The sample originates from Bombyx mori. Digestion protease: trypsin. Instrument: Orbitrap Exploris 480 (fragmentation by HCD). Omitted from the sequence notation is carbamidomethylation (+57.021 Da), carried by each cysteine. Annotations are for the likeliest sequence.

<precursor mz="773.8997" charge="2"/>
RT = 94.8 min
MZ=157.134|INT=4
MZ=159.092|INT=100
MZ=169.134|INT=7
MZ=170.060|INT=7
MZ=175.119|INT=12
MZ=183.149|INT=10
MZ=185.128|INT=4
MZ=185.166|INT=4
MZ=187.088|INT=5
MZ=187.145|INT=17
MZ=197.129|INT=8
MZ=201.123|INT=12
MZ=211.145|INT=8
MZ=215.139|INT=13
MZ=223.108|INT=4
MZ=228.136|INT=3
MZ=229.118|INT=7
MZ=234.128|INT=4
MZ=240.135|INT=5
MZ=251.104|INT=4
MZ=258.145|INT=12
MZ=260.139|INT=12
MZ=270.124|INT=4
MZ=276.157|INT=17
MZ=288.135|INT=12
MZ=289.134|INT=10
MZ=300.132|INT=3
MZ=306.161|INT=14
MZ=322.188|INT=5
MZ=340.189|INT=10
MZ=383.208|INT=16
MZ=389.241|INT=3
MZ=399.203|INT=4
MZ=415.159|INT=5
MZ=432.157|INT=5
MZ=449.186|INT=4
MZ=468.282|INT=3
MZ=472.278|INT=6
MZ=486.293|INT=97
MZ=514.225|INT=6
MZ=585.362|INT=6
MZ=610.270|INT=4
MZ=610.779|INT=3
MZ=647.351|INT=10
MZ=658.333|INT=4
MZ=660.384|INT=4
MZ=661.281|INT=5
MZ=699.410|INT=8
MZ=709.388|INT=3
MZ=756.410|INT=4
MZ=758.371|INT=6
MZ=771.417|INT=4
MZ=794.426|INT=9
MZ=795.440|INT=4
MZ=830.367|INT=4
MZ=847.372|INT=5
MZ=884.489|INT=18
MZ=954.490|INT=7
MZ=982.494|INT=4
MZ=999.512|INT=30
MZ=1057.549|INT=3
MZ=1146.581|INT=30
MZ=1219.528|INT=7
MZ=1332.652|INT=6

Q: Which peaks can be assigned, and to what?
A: {"276.157": "y2", "389.241": "y3", "486.293": "y4", "585.362": "y5", "699.410": "y6", "884.489": "y8", "999.512": "y9", "1146.581": "y10", "1332.652": "y11", "215.139": "b2", "258.145": "y2-H2O", "468.282": "y4-H2O", "982.494": "y9-NH3", "197.129": "b2-H2O", "383.208": "b3-H2O", "187.145": "a2", "183.149": "internal PI-CO", "211.145": "internal PI", "260.139": "internal TW-CO", "270.124": "internal TW-H2O", "288.135": "internal TW", "300.132": "internal GQN", "340.189": "internal PIE", "415.159": "internal N[+0.9840]GQN", "449.186": "internal WFN[+0.9840]", "159.092": "imm W"}

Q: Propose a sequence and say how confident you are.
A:
* ITWFN[+0.9840]GQNVPIEK | firm

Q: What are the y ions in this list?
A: y2, y3, y4, y5, y6, y8, y9, y10 and y11.

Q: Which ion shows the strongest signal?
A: Ion imm W is the peak at m/z 159.092: the immonium ion of tryptophan.

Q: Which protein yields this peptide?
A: Insulin-related peptide binding protein (733013, Q1HPN0), residues 195 to 207.

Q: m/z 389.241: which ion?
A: The ion at m/z 389.241 is y3, corresponding to the last 3 residues (IEK), charge 1+.